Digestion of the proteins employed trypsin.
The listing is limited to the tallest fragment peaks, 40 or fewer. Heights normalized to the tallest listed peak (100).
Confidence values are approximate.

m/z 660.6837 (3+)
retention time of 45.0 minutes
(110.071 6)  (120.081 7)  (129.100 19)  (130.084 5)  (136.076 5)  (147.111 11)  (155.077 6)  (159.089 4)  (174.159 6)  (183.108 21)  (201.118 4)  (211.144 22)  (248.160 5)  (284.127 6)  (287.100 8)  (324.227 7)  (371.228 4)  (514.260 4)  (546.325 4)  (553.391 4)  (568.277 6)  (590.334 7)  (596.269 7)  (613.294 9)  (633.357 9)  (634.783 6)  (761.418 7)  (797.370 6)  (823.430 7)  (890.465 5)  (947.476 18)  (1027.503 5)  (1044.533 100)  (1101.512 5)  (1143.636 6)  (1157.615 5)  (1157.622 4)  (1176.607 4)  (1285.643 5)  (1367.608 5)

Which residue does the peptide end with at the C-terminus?
Residue: lysine (K).

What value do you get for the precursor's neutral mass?
M = (m/z − 1.00728) × 3 = 1979.029 Da.

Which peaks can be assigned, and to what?
y1+ +K = 147.111, y2+ +T = 248.160, y5+ +GQL = 546.325, y6+ +S = 633.357, y7+ +Q = 761.418, y8+ +E = 890.465, y9+ +G = 947.476, y10+ +P = 1044.533, y11+ +L = 1157.615, b3+ +GND = 287.100, b6+ +INV = 613.294, b8+ +PL = 823.430, y1-NH3+ = 130.084, y10-NH3+ = 1027.503, y10-NH3++ = 514.260, b6-NH3+ = 596.269, internal PL = 211.144, internal PGE = 284.127, internal PLL = 324.227

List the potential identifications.
GNDINVPLLPGEQSGQLTK - 99%

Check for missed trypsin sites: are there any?
None.

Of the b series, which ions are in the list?
b3, b6 and b8.